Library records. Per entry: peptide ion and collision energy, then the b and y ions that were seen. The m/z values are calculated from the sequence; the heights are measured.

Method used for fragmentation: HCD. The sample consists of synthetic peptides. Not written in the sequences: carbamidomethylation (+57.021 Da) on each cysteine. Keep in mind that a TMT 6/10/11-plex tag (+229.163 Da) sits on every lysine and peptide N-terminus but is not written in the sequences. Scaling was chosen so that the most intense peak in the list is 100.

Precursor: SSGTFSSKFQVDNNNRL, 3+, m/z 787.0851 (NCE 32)
620.851;29[b8++] 630.332;57[y5] 758.414;29[b10++] 807.948;14[b11++] 865.462;100[b12++]

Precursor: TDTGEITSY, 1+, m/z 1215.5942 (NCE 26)
331.218;8[b1] 446.245;42[b2] 547.292;15[b3] 604.314;11[b4] 733.357;97[b5]
846.441;100[b6] 947.488;63[b7] 1034.520;47[b8]

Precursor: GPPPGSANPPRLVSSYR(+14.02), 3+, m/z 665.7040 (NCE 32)
189.135;89[y1] 287.192;93[b1] 352.198;3[y2] 384.244;28[b2] 526.262;6[y4]
544.814;48[y9++] 601.836;4[y10++] 625.330;11[y5] 629.349;20[b11++] 635.371;17[b5]
637.354;9[y11++] 709.381;4[y13++] 722.403;21[b6] 735.425;8[b13++] 738.414;16[y6]
757.907;32[y14++] 778.941;11[b14++] 793.441;21[b7] 806.434;44[y15++] 822.457;37[b15++]
854.960;100[y16++] 903.989;56[b16++] 907.484;49[b8]